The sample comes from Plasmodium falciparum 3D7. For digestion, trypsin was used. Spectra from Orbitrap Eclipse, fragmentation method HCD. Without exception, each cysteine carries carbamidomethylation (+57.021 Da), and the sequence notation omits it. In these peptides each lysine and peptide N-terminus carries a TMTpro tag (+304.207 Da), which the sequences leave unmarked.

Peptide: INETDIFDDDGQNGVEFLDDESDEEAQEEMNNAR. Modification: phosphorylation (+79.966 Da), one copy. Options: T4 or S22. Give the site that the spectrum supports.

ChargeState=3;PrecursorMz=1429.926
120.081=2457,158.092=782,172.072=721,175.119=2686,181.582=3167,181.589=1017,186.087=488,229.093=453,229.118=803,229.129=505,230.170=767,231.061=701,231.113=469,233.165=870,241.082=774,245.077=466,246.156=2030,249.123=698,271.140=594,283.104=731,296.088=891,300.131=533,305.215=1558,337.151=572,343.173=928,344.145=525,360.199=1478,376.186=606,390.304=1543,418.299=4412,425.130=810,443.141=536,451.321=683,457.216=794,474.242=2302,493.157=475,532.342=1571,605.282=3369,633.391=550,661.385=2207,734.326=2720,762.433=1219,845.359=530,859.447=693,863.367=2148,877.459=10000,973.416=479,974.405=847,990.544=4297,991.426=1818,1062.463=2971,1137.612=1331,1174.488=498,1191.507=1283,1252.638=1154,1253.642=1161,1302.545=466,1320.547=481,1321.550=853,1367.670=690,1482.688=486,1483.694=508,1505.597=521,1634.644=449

site: S22 | peptide: INETDIFDDDGQNGVEFLDDES[Phospho]DEEAQEEMNNAR. The site that agrees with b(5) at 877.459, b(6) at 990.544 and b(7) at 1137.612 is S22 and not T4.

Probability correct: 99%
Peak assignments: 120.081 is immonium F, 158.092 is y(1)-NH3, 172.072 is NG internal, 175.119 is y(1), 186.087 is GQ internal, 229.093 is NN internal, 229.118 is DI internal, 229.129 is y(2)-NH3, 231.061 is DD internal, 245.077 is DE internal, 246.156 is y(2), 271.140 is NGV internal, 300.131 is GQN internal, 305.215 is whole tag, 343.173 is y(3)-NH3, 344.145 is LDD internal, 360.199 is y(3), 376.186 is DIF internal, 390.304 is a(1), 418.299 is b(1), 457.216 is y(4)-NH3, 474.242 is y(4), 493.157 is FDDD internal, 532.342 is b(2), 605.282 is y(5), 633.391 is a(3), 661.385 is b(3), 734.326 is y(6), 762.433 is b(4), 845.359 is y(7)-H2O, 859.447 is b(5)-H2O, 863.367 is y(7), 877.459 is b(5), 973.416 is y(8)-H2O, 974.405 is y(8)-NH3, 990.544 is b(6), 991.426 is y(8), 1062.463 is y(9), 1137.612 is b(7), 1174.488 is y(10)-NH3, 1191.507 is y(10), 1252.638 is b(8), 1253.642 is b(8) M+1, 1302.545 is y(11)-H2O, 1320.547 is y(11), 1367.670 is b(9), 1482.688 is b(10), 1483.694 is b(10) M+1